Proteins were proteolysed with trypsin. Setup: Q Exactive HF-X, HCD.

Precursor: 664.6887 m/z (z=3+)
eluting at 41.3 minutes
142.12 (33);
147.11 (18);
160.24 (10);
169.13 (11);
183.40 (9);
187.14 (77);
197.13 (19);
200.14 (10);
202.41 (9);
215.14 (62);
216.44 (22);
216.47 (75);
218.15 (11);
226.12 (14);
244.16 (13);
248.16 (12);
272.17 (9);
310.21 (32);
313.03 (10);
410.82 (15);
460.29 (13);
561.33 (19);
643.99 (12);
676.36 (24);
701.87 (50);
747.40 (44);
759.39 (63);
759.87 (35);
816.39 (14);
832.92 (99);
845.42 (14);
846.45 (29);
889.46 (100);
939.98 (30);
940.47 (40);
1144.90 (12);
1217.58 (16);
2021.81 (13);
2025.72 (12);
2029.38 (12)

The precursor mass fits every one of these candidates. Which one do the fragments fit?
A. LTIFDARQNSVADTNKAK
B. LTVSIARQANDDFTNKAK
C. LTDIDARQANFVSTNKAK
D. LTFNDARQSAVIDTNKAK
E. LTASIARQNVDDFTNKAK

Answer: A
b and y ions that find a matching peak: 12 for A, 7 for B, 7 for C, 8 for D and 7 for E.

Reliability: 99%
Matched peaks: 147.11 (y1+), 218.15 (y2+), 460.29 (y4+), 561.33 (y5+), 676.36 (y6+), 747.40 (y7+), 701.87 (y13++), 759.39 (y14++), 832.92 (y15++), 889.46 (y16++), 939.98 (y17++), 215.14 (b2+), 272.17 (y5-H2O++), 197.13 (b2-H2O+), 310.21 (b3-H2O+), 187.14 (a2+), 940.47 (y17++ 13C)